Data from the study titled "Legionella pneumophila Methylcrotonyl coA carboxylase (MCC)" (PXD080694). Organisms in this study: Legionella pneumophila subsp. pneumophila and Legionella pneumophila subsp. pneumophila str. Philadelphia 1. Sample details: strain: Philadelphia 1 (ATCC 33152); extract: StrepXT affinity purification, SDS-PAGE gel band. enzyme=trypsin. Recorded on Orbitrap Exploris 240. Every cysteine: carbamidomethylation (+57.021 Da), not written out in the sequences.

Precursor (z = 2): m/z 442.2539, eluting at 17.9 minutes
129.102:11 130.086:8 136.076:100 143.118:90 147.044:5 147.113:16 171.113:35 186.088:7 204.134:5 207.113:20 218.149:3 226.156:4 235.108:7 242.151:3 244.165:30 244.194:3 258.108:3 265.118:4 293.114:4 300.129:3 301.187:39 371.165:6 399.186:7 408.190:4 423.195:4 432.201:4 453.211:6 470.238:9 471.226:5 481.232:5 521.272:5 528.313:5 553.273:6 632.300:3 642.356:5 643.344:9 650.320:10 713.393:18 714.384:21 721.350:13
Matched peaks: 147.11 -> y1 +K | 244.17 -> y2 +P | 528.31 -> y5 +ANV | 642.36 -> y6 +N | 713.39 -> y7 +A | 171.11 -> b2 +AV | 242.15 -> b3 +A | 129.10 -> y1-H2O | 130.09 -> y1-NH3 | 226.16 -> y2-H2O | 143.12 -> a2 | 300.13 -> int. NAN | 371.17 -> int. ANAN
Peptide call: AVANANVPK 0.99
Chemical formula: C38H66N12O12
Calculated mass: 882.4923 Da
Bond coverage: 5 of 8
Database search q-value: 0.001
Organism: Legionella pneumophila
Termini: one end was not made by the enzyme
Order not fixed by the main ion series: A1-V2, A5-V7